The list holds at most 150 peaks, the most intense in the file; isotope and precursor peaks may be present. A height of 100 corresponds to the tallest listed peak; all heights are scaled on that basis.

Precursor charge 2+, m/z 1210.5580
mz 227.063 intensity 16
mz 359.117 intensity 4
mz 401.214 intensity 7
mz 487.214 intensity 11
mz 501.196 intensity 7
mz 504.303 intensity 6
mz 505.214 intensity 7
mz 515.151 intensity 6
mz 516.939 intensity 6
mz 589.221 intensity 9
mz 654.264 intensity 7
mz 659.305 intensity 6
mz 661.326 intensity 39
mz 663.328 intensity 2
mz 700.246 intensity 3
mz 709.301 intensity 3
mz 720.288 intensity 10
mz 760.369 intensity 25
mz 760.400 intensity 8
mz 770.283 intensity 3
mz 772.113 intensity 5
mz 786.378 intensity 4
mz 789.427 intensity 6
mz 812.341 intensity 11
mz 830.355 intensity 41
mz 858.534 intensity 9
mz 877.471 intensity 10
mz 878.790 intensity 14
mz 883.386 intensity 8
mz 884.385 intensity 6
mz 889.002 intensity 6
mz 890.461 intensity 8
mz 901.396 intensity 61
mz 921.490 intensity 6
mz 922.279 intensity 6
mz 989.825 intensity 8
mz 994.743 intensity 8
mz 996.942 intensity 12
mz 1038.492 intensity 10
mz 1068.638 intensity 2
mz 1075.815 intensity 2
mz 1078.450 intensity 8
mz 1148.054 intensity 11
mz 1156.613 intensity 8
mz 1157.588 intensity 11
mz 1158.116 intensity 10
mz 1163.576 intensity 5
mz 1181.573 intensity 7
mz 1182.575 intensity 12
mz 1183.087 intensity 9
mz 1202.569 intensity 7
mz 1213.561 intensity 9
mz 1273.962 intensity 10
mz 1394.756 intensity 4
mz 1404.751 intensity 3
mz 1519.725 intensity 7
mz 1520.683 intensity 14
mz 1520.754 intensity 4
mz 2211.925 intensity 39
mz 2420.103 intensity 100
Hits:
1. SAEQDGELAPPYWTDVPYPER (highly likely)
Modifications: none
Mass error: +1.9 ppm
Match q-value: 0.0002
Protein match: Uncharacterized protein (CCNA_00259, A0A0H3C362)
Position in protein: 178-198
Taxon: Caulobacter vibrioides
Precursor neutral mass: 2419.101 Da
Fragment ions:
401.21  y3
661.33  y5
700.25  b7-NH3
760.37  y12²⁺
760.40  y6
812.34  b8-H2O
830.36  b8
883.39  b9-H2O
884.39  b9-H2O iso1
901.40  b9
1078.45  b11-NH3
1519.73  y12
2420.10  parent

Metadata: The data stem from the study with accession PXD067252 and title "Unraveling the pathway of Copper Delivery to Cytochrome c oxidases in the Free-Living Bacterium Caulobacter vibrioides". Species sampled: Caulobacter vibrioides NA1000. The digestion used trypsin. MS used: timsTOF Pro.